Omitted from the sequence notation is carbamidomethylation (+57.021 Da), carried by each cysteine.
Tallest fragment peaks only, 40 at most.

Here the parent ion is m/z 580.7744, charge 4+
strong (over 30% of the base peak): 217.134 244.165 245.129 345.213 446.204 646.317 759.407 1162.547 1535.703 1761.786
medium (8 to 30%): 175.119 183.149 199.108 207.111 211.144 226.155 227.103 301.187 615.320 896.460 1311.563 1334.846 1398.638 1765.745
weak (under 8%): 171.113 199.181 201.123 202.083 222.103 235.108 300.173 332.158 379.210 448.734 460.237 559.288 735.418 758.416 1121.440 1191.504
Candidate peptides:
1. LPFSNPEHSDNWHIWDTPK (confidence 0.99)
Formula: C107H146N28O31; Share of listed intensity explained: 78%; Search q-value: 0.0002
Annotated peaks: 244.165 [y2], 345.213 [y3], 460.237 [y4], 646.317 [y5], 759.407 [y6], 896.460 [y7], 448.734 [y7^2], 1398.638 [y11], 1535.703 [y12], 1761.786 [y14], 211.144 [b2], 559.288 [b5], 226.155 [y2-18], 183.149 [a2], 171.113 [int. TP-28], 199.108 [int. TP], 202.083 [int. SN], 207.111 [int. FS-28], 217.134 [int. PF-28], 227.103 [int. PE], 235.108 [int. FS], 245.129 [int. PF], 300.173 [int. IW], 332.158 [int. PFS], 446.204 [int. PFSN]

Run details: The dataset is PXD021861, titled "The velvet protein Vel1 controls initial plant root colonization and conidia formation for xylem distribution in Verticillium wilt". This one is from Verticillium dahliae JR2. Sample details: strain: JR2; material: mycelium; medium: potato dextrose medium; time: 72 h growth; extract: GFP-Trap affinity pull-down. Protein digestion was performed with trypsin. The experiment used Q Exactive HF as its mass spectrometer. Fragment peaks have been charge-reduced to 1+ wherever their charge could be determined.